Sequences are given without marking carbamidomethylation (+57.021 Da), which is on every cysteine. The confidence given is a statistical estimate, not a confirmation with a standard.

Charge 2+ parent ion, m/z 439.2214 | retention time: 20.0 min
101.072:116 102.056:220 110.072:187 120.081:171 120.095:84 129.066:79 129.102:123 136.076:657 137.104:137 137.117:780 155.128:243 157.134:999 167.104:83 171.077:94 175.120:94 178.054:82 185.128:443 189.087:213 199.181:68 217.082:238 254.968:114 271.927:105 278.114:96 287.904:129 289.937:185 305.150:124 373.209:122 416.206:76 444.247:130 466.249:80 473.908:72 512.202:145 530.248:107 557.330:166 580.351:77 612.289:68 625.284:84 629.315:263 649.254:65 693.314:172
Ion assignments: 155.13 -> y1+ +K(+8.01), 416.21 -> y3+ +NM(+15.99), 530.25 -> y4+ +N, 693.31 -> y5+ +Y, 185.13 -> b2+ +AI, 137.12 -> y1-H2O+, 466.25 -> y4-CH4SO+, 629.32 -> y5-CH4SO+, 157.13 -> a2+, 136.08 -> immonium Y
Candidate: AIYNNM(+15.99)K(+8.01), almost certain, 99%
Modifications: oxidation on M6 and a heavy SILAC label on K7; Molecular formula: C31[13C]6H60N8[15N]2O12S; Theoretical neutral mass: 876.4255 Da; Precursor error: +3.1 ppm; Share of listed intensity explained: 51%; Bond coverage: 4 of 6; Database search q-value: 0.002; Order not shown by the fragments: A1-I2, N5-M6

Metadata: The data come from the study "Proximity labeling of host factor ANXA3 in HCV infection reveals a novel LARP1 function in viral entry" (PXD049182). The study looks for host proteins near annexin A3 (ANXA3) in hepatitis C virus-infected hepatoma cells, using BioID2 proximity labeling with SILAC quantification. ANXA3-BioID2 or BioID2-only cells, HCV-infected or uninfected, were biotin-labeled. Sample conditions: organism: Homo sapiens; hepatitis C virus; strain: Huh7.5; material: cell lysate streptavidin pull-down; extract: biotinylated proteins, streptavidin enrichment, in-gel trypsin digest. Digestion protease: trypsin. Note that the data were acquired on Q Exactive with HCD fragmentation.